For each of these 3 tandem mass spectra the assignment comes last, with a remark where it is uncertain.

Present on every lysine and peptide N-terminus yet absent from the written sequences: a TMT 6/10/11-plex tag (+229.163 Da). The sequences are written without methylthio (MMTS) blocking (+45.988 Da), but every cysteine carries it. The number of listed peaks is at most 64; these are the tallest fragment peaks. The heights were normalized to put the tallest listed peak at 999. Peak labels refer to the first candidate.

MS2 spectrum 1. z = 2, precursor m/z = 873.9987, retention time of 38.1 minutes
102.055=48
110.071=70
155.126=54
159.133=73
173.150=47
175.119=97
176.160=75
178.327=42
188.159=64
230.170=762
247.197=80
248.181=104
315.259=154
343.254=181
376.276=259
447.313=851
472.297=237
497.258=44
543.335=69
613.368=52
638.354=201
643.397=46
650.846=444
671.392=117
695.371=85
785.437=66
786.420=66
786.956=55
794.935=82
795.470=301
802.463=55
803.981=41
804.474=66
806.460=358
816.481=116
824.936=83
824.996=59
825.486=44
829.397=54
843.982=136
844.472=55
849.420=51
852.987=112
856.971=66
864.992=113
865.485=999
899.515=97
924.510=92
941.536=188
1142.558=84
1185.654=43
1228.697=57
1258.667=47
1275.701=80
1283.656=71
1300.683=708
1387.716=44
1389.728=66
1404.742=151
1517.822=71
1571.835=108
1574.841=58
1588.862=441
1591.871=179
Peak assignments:
- E immonium, 102.06
- cleaved tag, 230.17
- a1, 315.26
- b1, 343.25
- y1, 376.28
- y2, 447.31
- b2, 472.30
- b3, 543.34
- y9^2+, 638.35
- a4, 643.40
- b9^2+, 650.85
- b4, 671.39
- b5, 785.44
- y5, 806.46
- parent-H2O^2+, 864.99
- parent-NH3^2+, 865.49
- b6-NH3, 924.51
- b6, 941.54
- b8, 1185.65
- y9-NH3, 1258.67
- y9, 1275.70
- b9-NH3, 1283.66
- b9, 1300.68
- y10-NH3, 1387.72
- y10, 1404.74
Top hit: IEAQNRPFDAK, near certain
Precursor error: -0.1 ppm | Intensity explained: 64% | Source protein: Myosin-2 (Myh2, G3UW82) | Protein's organism: Mus musculus

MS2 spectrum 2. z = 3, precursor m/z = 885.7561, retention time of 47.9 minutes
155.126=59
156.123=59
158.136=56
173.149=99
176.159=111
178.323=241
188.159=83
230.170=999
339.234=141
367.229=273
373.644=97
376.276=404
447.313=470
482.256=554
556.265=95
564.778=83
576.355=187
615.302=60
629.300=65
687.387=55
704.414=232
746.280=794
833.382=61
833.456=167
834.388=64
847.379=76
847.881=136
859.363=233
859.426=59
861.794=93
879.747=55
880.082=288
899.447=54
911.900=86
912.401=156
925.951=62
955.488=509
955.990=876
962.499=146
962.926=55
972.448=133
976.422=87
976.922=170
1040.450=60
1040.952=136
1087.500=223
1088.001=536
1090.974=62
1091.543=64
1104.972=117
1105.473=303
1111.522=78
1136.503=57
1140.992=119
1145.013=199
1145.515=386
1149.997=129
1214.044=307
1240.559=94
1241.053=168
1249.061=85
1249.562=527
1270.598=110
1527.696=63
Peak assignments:
- cleaved tag, 230.17
- a1, 339.23
- b1, 367.23
- b4^2+, 373.64
- y1, 376.28
- b2, 482.26
- b7-NH3^2+, 556.27
- b7^2+, 564.78
- b8^2+, 629.30
- b4, 746.28
- b5, 859.36
- parent-H2O^3+, 879.75
- parent-NH3^3+, 880.08
- y13^2+, 955.49
- y13^2+ iso1, 955.99
- b6, 972.45
- y15^2+, 1087.50
- y15^2+ iso1, 1088.00
- b7-NH3, 1111.52
- y16-NH3^2+, 1136.50
- y16^2+, 1145.01
- y16^2+ iso1, 1145.52
- b8-NH3, 1240.56
- y8, 1270.60
- y10, 1527.70
Top hit: HDCDLLREQYEEEQESK, near certain
Precursor error: +4.0 ppm | Intensity explained: 58% | Source protein: Myosin-2 (Myh2, G3UW82) | Protein's organism: Mus musculus

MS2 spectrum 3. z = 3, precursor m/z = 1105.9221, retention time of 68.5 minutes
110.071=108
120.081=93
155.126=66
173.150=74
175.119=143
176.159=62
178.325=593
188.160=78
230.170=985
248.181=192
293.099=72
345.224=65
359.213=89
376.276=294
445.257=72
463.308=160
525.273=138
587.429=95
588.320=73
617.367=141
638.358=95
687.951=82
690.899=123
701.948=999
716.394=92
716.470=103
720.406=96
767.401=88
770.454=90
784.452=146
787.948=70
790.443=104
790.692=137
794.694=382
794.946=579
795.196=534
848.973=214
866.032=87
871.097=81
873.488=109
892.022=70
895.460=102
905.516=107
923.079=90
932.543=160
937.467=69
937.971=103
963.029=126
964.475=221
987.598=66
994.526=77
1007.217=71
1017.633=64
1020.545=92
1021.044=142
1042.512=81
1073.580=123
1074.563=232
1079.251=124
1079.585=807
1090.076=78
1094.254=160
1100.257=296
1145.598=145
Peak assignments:
- cleaved tag, 230.17
- b1, 359.21
- y1, 376.28
- y2, 463.31
- b2, 716.47
- b7^2+, 784.45
- b8^2+, 848.97
- b9^2+, 905.52
- b4, 932.54
- b10^2+, 963.03
- b11^2+, 1020.55
- b11^2+ iso1, 1021.04
- b5, 1079.59
- parent-NH3^3+, 1100.26
Top hit: EKSEM(ox)KMEIDDLASNVETVSK, toss-up; alternatively EKSEMKM(ox)EIDDLASNVETVSK, toss-up
Source protein: Myosin-2 (Myh2, G3UW82) | Protein's organism: Mus musculus

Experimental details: Derived from Mus musculus. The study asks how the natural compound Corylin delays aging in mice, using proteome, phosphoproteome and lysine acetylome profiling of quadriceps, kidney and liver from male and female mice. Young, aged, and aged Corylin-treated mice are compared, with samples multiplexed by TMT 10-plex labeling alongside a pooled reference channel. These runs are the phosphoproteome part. Sample details: strain: C57BL/6J; material: quadriceps muscle; extract: TiO2 phosphopeptide enrichment (acetyl-lysine flow-through); sex: male; mixed groups: young, aged, aged + Corylin, pooled reference. Cleaved with trypsin. Mass spectrometer: Orbitrap Fusion Lumos.